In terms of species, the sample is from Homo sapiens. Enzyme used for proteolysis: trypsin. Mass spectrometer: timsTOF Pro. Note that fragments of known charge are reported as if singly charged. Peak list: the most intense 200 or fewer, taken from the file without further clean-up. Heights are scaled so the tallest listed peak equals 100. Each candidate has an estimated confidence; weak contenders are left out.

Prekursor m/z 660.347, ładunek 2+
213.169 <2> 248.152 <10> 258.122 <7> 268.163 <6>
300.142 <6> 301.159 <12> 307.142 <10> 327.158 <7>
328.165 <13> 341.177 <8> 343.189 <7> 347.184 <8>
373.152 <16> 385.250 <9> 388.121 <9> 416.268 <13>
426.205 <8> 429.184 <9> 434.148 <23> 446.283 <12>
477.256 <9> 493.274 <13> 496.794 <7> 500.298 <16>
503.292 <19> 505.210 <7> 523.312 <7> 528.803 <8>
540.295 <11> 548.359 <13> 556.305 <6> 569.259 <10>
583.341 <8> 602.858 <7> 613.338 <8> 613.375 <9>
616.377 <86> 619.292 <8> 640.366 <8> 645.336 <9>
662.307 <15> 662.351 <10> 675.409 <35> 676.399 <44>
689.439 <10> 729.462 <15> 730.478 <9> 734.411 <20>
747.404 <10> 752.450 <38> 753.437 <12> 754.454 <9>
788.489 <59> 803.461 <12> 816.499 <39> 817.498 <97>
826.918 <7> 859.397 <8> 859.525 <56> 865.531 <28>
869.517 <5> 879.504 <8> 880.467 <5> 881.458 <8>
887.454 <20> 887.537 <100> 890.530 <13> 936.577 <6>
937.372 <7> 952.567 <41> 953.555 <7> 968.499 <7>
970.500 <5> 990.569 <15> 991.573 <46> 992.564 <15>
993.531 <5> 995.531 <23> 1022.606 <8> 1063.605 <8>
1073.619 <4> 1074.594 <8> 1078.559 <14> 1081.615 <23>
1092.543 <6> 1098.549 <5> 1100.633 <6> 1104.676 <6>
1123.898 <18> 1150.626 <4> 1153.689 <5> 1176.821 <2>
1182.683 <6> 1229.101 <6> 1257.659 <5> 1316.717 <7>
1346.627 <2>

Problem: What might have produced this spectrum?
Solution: DMWASLLSAGIR, 90%

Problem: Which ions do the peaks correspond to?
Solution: 416.27 [y4], 503.29 [y5], 528.80 [y10-NH3++], 616.38 [y6], 729.46 [y7], 816.50 [y8], 869.52 [y9-H2O], 887.54 [y9], 1073.62 [y10]

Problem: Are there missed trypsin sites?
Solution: No site was missed.

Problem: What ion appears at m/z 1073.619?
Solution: m/z 1073.619 is identified as y10, representing the last 10 residues (WASLLSAGIR), charge 1+.

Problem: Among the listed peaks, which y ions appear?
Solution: y4, y5, y6, y7, y8, y9 and y10.

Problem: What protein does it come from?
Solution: Nesprin-1 (SYNE1, Q8NF91), residues 3368 to 3379.